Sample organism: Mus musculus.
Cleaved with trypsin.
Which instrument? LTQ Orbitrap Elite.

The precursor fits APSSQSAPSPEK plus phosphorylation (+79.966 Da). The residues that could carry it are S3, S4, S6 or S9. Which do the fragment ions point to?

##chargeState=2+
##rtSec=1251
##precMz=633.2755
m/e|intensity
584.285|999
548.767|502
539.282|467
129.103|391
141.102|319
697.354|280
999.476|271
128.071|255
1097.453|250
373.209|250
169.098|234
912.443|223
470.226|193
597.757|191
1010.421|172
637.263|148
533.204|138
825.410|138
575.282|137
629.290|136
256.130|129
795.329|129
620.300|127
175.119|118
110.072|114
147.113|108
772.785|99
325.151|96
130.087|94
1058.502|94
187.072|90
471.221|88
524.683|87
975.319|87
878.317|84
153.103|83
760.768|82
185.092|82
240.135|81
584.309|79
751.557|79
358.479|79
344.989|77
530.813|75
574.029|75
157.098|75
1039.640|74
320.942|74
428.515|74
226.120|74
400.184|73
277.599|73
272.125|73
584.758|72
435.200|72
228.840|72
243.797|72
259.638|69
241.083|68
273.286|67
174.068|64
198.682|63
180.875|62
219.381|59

With the modification on S9 there is a fit to b7 at 629.290 and y5 at 637.263; with it on S6 there is not. There is a fit between b7 at 629.290, y5 at 637.263 and y7 at 795.329 and S9, and none between b7 at 629.290, y5 at 637.263 and y7 at 795.329 and S4. b7 at 629.290, y5 at 637.263 and y9 at 1010.421: consistent with S9, not with S3. Localized to S9: APSSQSAPS[Phospho]PEK.

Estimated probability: 0.99
Labelled peaks: 584.29 [precursor-H3PO4^2], 548.77 [y11-H3PO4^2], 539.28 [y5-H3PO4], 129.10 [y1-H2O], 141.10 [a2], 697.35 [y7-H3PO4], 999.48 [y10-H3PO4], 1097.45 [y10], 373.21 [y3], 169.10 [b2], 912.44 [y9-H3PO4], 597.76 [y11^2], 1010.42 [y9], 637.26 [y5], 825.41 [y8-H3PO4], 629.29 [b7], 256.13 [b3], 795.33 [y7], 147.11 [y1], 325.15 [b4-H2O], 130.09 [y1-NH3], 471.22 [b5], 185.09 [internal-PS], 157.10 [internal-PS-CO], 400.18 [internal-PSSQ], 272.13 [internal-PSS]